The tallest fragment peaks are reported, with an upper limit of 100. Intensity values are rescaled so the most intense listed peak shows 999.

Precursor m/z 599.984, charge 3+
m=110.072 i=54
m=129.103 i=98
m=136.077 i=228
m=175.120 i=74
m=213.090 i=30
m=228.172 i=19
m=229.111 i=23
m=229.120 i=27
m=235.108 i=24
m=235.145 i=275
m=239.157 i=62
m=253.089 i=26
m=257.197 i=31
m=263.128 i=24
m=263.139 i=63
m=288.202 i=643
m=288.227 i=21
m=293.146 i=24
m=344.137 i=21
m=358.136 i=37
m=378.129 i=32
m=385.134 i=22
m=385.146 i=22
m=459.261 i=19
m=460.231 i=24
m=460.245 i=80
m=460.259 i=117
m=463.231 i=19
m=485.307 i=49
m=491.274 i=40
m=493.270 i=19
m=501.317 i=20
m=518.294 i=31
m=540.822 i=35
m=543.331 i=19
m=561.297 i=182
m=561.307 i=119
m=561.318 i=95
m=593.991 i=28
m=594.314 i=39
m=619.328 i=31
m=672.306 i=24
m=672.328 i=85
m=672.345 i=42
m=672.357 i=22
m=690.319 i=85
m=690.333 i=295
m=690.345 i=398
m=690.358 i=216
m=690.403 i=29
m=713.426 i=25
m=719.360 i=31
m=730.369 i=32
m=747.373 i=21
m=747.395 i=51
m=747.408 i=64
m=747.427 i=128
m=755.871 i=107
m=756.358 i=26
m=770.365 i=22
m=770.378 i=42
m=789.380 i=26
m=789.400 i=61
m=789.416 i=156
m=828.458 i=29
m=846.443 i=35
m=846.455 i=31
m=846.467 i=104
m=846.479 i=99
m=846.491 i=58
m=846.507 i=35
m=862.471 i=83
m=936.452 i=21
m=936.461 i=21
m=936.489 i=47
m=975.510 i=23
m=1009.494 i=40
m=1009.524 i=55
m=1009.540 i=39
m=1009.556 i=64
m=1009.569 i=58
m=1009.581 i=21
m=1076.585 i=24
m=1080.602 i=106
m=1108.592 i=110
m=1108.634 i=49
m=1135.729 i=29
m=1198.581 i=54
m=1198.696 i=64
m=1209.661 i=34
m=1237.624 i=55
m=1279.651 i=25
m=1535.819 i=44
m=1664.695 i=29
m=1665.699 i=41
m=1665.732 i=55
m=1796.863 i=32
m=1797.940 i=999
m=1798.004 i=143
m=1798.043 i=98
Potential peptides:
1. YVKKLDDFVETGDIR [very strong, 99%]
Modified residues: none
Elemental formula: C81H128N20O26
Calculated mass: 1796.9309 Da
Cleavages seen: 9 of 14
Protein match: Lysosome membrane protein 2 (SCARB2, Q14108)
Location: 388-402
Taxon: Homo sapiens
Measured neutral mass: 1796.930 Da
Ion assignments: 1797.940 = precursor; 288.202 = y2; 690.345 = y6; 235.145 = a2; 136.077 = Y immonium; 561.297 = y5; 789.416 = y7; 747.427 = b6; 1108.592 = b9; 755.871 = b13^2; 672.328 = y6-18; 862.471 = b7; 460.245 = y4; 175.120 = y1; 263.139 = b2; 1237.624 = b10; 485.307 = internal KKLD; 936.489 = y8; 1535.819 = y13; 594.314 = precursor-17^3; 1009.540 = b8; 378.129 = internal DDF; 619.328 = b10^2; 593.991 = precursor-18^3; 460.231 = y8-17^2; 747.373 = b13-17^2; 501.317 = b4-18

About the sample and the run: Taxonomy: Homo sapiens. Conditions of this sample: run type: fraction series; strain: IHW09084; material: HLA-homozygous B lymphoblastoid cells; medium: RPMI with 15% fetal bovine serum and sodium pyruvate; extract: HLA-DQ-bound peptides (SPVL3 antibody affinity eluate); fraction: RP-HPLC fraction 20. Take into account that no protease digestion was applied to these peptides. Instrument | TripleTOF 5600.